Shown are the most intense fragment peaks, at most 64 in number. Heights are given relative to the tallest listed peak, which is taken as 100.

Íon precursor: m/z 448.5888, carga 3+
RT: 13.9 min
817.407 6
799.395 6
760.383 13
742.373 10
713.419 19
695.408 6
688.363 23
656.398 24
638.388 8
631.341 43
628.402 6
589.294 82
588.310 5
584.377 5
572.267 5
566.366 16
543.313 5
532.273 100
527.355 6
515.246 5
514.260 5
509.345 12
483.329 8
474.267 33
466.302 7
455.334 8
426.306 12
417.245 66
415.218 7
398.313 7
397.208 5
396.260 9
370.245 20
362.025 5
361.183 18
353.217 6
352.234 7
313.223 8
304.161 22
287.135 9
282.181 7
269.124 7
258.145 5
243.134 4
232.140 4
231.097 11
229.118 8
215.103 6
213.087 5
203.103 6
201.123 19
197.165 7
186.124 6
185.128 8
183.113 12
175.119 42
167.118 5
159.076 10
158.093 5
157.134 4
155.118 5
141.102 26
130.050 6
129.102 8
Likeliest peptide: [Carbamidomethyl]-KLAITEVDLER, likely, 80% or K[Carbamidomethyl]LAITEVDLER, long shot, 5%
Too few site-determining ions to place the modification firmly.
Measured neutral mass: 1342.745 Da
Ions assigned (best match):
y1 175.119
y2 304.161
y3 417.245
y4 532.273
y5 631.341
y6 760.383
b1 186.124
b3 370.245
b4 483.329
b5 584.377
b6 713.419
y1-17 158.093
y2-17 287.135
y4-18 514.260
y4-17 515.246
y6-18 742.373
b2-17 282.181
b2-18^2+ 141.102
b3-18 352.234
b3-17 353.217
b4-17 466.302
b5-18 566.366
b6-18 695.408
a4 455.334
LA-28 internal 157.134
LA internal 185.128
EV-28 internal 201.123
TE-28 internal 203.103
TE-18 internal 213.087
VD internal 215.103
EV internal 229.118
TE internal 231.097
LE internal 243.134
AITE internal 415.218

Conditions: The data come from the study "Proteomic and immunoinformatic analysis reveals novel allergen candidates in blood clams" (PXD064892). Peptides were produced with trypsin as the protease. Analysis was carried out on Orbitrap Exploris 240.